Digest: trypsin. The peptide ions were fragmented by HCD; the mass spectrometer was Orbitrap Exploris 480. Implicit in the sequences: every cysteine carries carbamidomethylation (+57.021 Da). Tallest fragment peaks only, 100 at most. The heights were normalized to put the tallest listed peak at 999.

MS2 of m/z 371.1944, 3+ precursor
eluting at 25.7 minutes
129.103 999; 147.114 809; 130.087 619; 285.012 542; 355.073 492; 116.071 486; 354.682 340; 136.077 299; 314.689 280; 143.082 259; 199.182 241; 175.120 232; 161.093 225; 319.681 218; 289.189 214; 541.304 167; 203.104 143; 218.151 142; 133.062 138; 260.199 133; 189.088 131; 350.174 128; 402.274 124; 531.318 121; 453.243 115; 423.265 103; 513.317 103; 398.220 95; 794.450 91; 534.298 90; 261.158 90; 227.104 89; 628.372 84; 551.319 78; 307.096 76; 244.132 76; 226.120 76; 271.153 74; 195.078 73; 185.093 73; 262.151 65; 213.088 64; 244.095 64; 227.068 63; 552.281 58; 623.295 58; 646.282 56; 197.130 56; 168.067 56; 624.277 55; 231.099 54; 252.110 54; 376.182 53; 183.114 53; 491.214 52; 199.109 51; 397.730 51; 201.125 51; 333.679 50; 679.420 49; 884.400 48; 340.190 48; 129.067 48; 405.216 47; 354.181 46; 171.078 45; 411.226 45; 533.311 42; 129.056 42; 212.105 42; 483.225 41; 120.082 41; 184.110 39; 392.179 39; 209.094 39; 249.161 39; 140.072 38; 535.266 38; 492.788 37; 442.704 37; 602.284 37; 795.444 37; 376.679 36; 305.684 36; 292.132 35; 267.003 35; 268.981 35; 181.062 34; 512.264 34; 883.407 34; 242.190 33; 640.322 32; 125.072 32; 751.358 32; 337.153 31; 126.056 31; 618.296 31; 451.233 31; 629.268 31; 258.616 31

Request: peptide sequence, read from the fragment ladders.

The 3+ precursor ion, m/z 371.1944, has neutral mass 1110.561 Da.

Reading from the C-terminal end, the y series starts at water plus a proton (19.018):
y1 147.114: +128.096 = K
y2 260.199: +113.085 = L/I
y3 423.265: +163.066 = Y
y4 551.319: +128.054 = Q
y5 679.420: +128.101 = K
y6 794.450: +115.030 = D
From the end of the y ladder to the whole peptide (MH+): 317.12 = a gap, perhaps M + W

That gives <317.12>DKQYLK; these steps do not settle the rest. L = Leu or Ile.

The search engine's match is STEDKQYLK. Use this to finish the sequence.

STE accounts for the 317.12 gap (calc. 317.122).
The whole peptide comes to 1110.556 Da, against 1110.561 measured.

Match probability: 0.99
Explained peaks: 129.103: y1-18; 130.087: y1-17; 136.077: immonium Y; 147.114: y1; 161.093: a2; 171.078: b2-18; 189.088: b2; 242.190: y2-18; 260.199: y2; 397.730: y6(2+); 405.216: QYL internal; 423.265: y3; 453.243: y7-18(2+); 533.311: y4-18; 534.298: y4-17; 551.319: y4; 679.420: y5; 794.450: y6